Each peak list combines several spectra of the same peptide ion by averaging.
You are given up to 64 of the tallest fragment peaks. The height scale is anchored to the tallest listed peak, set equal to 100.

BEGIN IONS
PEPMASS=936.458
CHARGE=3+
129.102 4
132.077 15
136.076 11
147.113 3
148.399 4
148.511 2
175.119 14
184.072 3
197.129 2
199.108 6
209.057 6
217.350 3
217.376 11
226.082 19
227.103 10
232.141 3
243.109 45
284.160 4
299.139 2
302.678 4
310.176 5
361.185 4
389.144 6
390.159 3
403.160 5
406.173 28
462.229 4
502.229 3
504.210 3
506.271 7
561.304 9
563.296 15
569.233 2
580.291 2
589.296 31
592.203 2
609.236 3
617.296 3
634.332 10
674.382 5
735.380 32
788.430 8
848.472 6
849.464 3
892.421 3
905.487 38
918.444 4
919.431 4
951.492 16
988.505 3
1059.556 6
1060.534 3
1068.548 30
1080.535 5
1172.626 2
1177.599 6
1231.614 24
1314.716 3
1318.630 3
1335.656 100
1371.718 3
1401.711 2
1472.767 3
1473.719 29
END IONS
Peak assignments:
175.119 y1
361.185 y3
561.304 y5
674.382 y6
788.430 y7
951.492 y8
1080.535 y9
1177.599 y10
589.296 y10++
1335.656 y12
580.291 y10-H2O++
1318.630 y12-NH3
504.210 int(PEYN)
617.296 int(PEYNI)
136.076 imm. Y
Putative peptide: SYKVTVEGHADERGTPEYNISLGER
Confidence: 90%
Elemental formula: C120H187N35O43; Calculated monoisotopic mass: 2806.3522 Da; Bonds covered: 9 of 24; Source protein: Peptidoglycan-associated lipoprotein (pal, P0A912); Residues the ladder does not order: S1-R13, G14-T15, S21-L22, G23-E24

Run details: organism=Escherichia coli. MS/MS fragmentation: HCD.